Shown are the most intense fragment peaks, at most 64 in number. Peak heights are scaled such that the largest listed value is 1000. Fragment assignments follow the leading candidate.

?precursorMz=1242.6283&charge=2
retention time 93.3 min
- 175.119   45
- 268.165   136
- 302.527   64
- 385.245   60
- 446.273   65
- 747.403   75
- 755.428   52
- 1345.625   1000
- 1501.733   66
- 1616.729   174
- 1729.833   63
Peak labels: {"175.119": "y(1) +R", "446.273": "y(4) +ASL", "747.403": "y(7) +SVD", "1345.625": "y(13)", "1501.733": "y(15) +GV", "1616.729": "y(16) +D", "1729.833": "y(17) +I", "385.245": "b(4)", "755.428": "b(7) +LQE", "268.165": "b(3)-H2O"}
Assignment: ATLVLQEIDGVPEAADDSVDASLR - highly likely, 90%
Chemical formula: C105H174N28O41
Cleavages seen: 8 of 23
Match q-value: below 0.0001
Order not fixed by the main ion series: A1-V4, L5-E7, G10-V11, P12-D17, S18-D20, A21-L23

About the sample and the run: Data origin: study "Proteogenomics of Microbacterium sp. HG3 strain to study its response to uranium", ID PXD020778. The biological source of the sample is Microbacterium sp. The sample: strain: HG3. Peptides were produced with trypsin as the protease. Which instrument? Q Exactive HF.